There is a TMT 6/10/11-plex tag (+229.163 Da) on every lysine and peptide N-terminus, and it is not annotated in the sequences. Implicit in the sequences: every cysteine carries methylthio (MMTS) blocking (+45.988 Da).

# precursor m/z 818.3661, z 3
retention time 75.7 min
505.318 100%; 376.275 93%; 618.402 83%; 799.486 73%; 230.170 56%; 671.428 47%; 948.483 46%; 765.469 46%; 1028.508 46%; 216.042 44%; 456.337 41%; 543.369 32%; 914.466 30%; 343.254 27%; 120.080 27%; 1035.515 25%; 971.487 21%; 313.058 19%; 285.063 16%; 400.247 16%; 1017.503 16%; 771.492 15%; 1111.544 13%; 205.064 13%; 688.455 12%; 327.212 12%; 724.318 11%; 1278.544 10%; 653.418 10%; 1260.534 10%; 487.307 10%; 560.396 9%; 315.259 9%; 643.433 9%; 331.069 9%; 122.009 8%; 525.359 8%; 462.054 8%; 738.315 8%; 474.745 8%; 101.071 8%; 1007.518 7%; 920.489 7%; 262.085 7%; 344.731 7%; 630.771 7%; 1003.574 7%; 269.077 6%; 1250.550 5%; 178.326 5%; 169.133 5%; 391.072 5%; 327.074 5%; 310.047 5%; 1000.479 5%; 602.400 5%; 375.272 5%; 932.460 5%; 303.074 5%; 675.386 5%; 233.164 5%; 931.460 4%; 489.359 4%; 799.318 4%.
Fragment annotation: 376.275 = y1 +K | 505.318 = y2 +E | 618.402 = y3 +L | 765.469 = y4 +F | 914.466 = y5 +C | 971.487 = y6 +G | 1028.508 = y7 +G | 343.254 = b1 +L | 456.337 = b2 +L | 543.369 = b3 +S | 671.428 = b4 +Q | 799.486 = b5 +Q | 948.483 = b6 +C | 1035.515 = b7 +S | 1278.544 = b8 +Y[+79.9663] | 487.307 = y2-H2O | 1111.544 = y8-CH4SO | 525.359 = b3-H2O | 653.418 = b4-H2O | 931.460 = b6-NH3 | 1017.503 = b7-H2O | 1260.534 = b8-H2O | 315.259 = a1 | 643.433 = a4 | 771.492 = a5 | 920.489 = a6 | 1007.518 = a7 | 1250.550 = a8 | 205.064 = int(M[+15.9949]G) | 262.085 = int(M[+15.9949]GG) | 303.074 = int(SY[+79.9663]-CO) | 313.058 = int(SY[+79.9663]-H2O) | 331.069 = int(SY[+79.9663]) | 391.072 = int(Y[+79.9663]M[+15.9949]) | 101.071 = immonium Q | 120.080 = immonium F | 216.042 = immonium Y(ph) | 230.170 = tag ion | 932.460 = b6-NH3 M+1
Best match: LLSQQCSY[+79.9663]M[+15.9949]GGCFLEK, probability 98%
Monoisotopic mass: 2452.0776 Da; Taxon: Mus musculus; Neutral mass: 2452.076 Da; Residues the ladder does not order: none

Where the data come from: Sampled organism(s): Mus musculus. Proteolysis: trypsin. The instrument in this experiment was Orbitrap Fusion Lumos.